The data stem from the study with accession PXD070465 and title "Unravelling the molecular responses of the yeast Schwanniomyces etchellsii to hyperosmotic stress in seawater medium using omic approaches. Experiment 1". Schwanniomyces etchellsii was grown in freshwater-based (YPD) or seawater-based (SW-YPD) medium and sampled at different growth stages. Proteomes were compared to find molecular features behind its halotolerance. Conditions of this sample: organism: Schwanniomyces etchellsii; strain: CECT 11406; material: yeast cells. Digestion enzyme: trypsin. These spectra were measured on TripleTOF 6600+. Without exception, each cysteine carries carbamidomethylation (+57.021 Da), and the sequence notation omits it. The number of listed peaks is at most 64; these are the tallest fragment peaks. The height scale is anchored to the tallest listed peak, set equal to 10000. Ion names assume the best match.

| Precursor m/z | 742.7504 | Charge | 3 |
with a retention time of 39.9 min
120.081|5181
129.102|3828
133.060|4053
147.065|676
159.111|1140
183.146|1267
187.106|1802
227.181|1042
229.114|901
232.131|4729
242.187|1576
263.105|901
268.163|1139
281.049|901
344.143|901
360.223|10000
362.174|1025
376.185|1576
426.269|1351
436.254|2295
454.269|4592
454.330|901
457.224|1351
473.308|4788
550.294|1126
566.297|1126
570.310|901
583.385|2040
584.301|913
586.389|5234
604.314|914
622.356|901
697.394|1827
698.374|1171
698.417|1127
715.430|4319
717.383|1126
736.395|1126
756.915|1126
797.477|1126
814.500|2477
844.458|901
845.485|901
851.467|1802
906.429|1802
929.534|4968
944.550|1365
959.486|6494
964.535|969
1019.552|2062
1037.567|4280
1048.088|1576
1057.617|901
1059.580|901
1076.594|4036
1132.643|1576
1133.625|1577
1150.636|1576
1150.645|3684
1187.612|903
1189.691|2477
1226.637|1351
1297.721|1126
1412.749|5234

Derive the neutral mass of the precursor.
Evaluating 3 × (m/z − 1.00728) gives 2225.229 Da.

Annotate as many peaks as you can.
mz,ion
133.06,y1
232.13,y2
360.22,y3
473.31,y4
586.39,y5
715.43,y6
814.50,y7
929.53,y8
1076.59,y9
1189.69,y10
187.11,b2
454.27,b5
622.36,b7
736.40,b8
1037.57,b11
1150.65,b12
1297.72,b13
1412.75,b14
698.42,y6-17
797.48,y7-17
1059.58,y9-17
436.25,b5-18
1019.55,b11-18
1132.64,b12-18
1133.63,b12-17
159.11,a2
426.27,a5
242.19,internal LK
268.16,internal GPI
344.14,internal DVE
376.19,internal LFD
584.30,internal PANSTL
120.08,imm(F)

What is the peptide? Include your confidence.
SVGPIPANSTLLFDVELLKVN (confident, 99%)

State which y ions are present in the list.
y1, y2, y3, y4, y5, y6, y7, y8, y9 and y10.